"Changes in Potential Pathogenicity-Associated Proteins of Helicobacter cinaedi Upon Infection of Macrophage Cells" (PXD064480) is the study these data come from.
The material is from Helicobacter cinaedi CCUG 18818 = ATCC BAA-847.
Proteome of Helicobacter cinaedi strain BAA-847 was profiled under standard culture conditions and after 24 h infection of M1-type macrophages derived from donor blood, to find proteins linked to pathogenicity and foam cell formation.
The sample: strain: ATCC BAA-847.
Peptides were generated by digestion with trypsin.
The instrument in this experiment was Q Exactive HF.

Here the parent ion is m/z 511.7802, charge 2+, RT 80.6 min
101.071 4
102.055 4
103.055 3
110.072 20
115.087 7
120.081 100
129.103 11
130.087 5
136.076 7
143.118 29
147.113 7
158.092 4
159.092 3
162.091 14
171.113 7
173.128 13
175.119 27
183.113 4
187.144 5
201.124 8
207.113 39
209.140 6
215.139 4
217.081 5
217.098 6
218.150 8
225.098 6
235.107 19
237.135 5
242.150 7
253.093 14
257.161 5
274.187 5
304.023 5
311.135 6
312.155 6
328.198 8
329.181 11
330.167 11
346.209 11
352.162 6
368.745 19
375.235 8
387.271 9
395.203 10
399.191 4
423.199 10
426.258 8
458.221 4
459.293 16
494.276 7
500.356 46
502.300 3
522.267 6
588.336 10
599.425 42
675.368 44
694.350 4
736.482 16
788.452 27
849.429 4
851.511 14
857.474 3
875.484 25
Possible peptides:
  FSLSELQAK | 0.99
PTMs: none | Explained intensity: 49% | Backbone bonds with an ion: 8 of 8 | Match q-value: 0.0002 | Protein match: DNA gyrase subunit A (gyrA, A0ABN0BA72) | Order not shown by the fragments: none
Fragment assignments: 120.081 = imm F, 675.368 = y6, 207.113 = a2, 788.452 = y7, 875.484 = y8, 235.107 = b2, 459.293 = y4, 329.181 = y3-NH3, 346.209 = y3, 129.103 = y1-H2O, 330.167 = internal-LSE, 588.336 = y5, 218.150 = y2, 201.124 = y2-NH3, 328.198 = y3-H2O, 242.150 = internal-LQ, 147.113 = y1, 217.098 = b2-H2O, 312.155 = internal-LSE-H2O, 130.087 = y1-NH3, 217.081 = internal-SE, 458.221 = internal-SELQ, 101.071 = imm Q, 102.055 = imm E, 857.474 = y8-H2O